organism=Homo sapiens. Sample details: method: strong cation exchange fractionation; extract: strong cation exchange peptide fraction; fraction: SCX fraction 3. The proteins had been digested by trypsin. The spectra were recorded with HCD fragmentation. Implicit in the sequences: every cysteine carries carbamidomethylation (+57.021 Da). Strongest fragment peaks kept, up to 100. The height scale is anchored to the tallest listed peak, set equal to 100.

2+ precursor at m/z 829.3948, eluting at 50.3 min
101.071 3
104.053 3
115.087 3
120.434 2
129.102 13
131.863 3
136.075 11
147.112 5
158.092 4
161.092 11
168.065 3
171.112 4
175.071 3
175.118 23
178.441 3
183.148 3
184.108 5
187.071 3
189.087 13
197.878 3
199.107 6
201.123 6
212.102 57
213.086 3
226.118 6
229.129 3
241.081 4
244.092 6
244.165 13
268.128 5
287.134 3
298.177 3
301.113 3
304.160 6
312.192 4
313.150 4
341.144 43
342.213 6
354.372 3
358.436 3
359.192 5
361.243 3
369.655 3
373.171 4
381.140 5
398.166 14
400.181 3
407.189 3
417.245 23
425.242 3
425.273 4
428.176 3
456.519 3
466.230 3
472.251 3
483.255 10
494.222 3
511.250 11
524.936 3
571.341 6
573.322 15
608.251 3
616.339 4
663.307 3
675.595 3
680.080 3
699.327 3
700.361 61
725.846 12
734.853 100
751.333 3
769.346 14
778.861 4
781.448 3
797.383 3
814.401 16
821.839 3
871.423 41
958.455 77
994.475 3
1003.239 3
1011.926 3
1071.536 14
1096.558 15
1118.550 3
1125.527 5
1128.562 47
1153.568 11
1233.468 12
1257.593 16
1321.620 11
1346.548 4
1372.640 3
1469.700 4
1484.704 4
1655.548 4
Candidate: TSPNEGLSGNPADLER selected as M+1, very likely
Modifications: none | Monoisotopic mass: 1655.7751 Da | Share of listed intensity explained: 66% | Cleavages seen: 11 of 15 | Taxon: Homo sapiens | Neutral mass: 1656.775 Da (M+1 peak)
What each peak is: 158.092 is y1-17; 161.092 is a2; 171.112 is internal GL; 175.118 is y1; 184.108 is internal PN-28; 187.071 is internal EG; 189.087 is b2; 201.123 is internal LS; 212.102 is internal PN; 244.092 is internal NE; 268.128 is b3-18; 287.134 is y2-17; 301.113 is internal NEG; 304.160 is y2; 341.144 is internal PNE; 398.166 is internal PNEG; 400.181 is b4; 417.245 is y3; 428.176 is internal SPNE; 511.250 is internal PNEGL; 699.327 is b7; 700.361 is y6; 725.846 is y14-18(2+); 734.853 is y14(2+); 797.383 is y7-17; 814.401 is y7; 871.423 is y8; 958.455 is y9; 1071.536 is y10; 1128.562 is y11; 1257.593 is y12